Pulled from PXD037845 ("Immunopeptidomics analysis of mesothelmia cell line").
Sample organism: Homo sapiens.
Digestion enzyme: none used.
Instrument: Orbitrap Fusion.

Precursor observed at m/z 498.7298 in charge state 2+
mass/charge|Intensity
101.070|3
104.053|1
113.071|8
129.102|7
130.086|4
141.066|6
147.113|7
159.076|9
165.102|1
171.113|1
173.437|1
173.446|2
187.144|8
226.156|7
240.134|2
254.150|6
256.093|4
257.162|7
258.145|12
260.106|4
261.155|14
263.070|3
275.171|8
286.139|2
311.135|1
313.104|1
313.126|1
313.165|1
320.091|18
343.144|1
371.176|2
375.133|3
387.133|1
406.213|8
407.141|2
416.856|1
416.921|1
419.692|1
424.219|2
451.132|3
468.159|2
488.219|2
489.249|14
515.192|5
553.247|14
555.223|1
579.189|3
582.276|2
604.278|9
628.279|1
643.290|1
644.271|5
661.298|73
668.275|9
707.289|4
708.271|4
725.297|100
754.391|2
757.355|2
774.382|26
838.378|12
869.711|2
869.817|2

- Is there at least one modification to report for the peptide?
  Yes, namely oxidation on M6.

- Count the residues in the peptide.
  Its length is 9 residues.

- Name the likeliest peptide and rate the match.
  1. GTIGDM(+15.99)MQK, high, 95%

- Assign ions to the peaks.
  * 147.11 = y1
* 275.17 = y2
* 406.21 = y3
* 553.25 = y4
* 668.28 = y5
* 725.30 = y6
* 838.38 = y7
* 419.69 = y7++
* 159.08 = b2
* 129.10 = y1-H2O
* 130.09 = y1-NH3
* 257.16 = y2-H2O
* 258.15 = y2-NH3
* 489.25 = y4-CH4SO
* 604.28 = y5-CH4SO
* 661.30 = y6-CH4SO
* 707.29 = y6-H2O
* 708.27 = y6-NH3
* 774.38 = y7-CH4SO
* 141.07 = b2-H2O
* 254.15 = b3-H2O
* 171.11 = internal IG
* 260.11 = internal MQ
* 263.07 = internal DM(+15.99)
* 286.14 = internal IGD
* 320.09 = internal GDM(+15.99)
* 407.14 = internal M(+15.99)MQ
* 451.13 = internal GDM(+15.99)M
* 101.07 = imm. Q
* 104.05 = imm. M

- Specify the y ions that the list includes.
  y1, y2, y3, y4, y5, y6 and y7.

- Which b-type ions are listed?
  b2.